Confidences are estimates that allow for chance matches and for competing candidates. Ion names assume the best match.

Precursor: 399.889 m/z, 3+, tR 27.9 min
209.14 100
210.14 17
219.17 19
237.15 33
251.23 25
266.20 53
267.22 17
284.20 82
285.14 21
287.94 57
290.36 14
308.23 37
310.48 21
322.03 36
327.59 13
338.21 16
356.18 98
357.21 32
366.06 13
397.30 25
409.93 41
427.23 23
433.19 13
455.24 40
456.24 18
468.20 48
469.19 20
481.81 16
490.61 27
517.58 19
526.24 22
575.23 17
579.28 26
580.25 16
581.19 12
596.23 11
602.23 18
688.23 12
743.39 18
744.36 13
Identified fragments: 284.20 (y2 +HK); 397.30 (y3 +I); 468.20 (y4 +A); 596.23 (y5 +Q); 743.39 (y6 +F); 490.61 (y8^2 +HV); 219.17 (b2 +FA); 356.18 (b3 +H); 455.24 (b4 +V); 602.23 (b5 +F); 266.20 (y2-H2O); 338.21 (b3-H2O); 427.23 (a4); 526.24 (b9^2 or y9^2); 357.21 (b3 13C); 469.19 (y4 13C)
Likeliest peptide: FAHVFQAIHK (prob. 0.99)
Elemental formula: C58H84N16O12
Calculated monoisotopic mass: 1196.6455 Da
Intensity explained: 48%
Backbone bonds with an ion: 7 of 9
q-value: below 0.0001
Protein: Probable cytosol aminopeptidase (pepA, O32106)
Protein positions: 89-98
Species: Bacillus subtilis
Precursor neutral mass: 1196.645 Da

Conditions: This one is from Bacillus subtilis subsp. subtilis NCIB 3610 = ATCC 6051 = DSM 10. Time-resolved study of metabolic remodeling during pellicle biofilm development in Bacillus subtilis, combining metabolomics, transcriptomics and proteomics. Biofilm cells were sampled at time points from 8 to 32 hours of growth; these runs are proteomic analyses of late biofilm time points. Sample conditions: strain: NCIB 3610; material: pellicle biofilm cells; time: 32 h. Enzymatic digestion was performed using trypsin. Precursors were fragmented using HCD. Fragment tolerance: 0.5 m/z.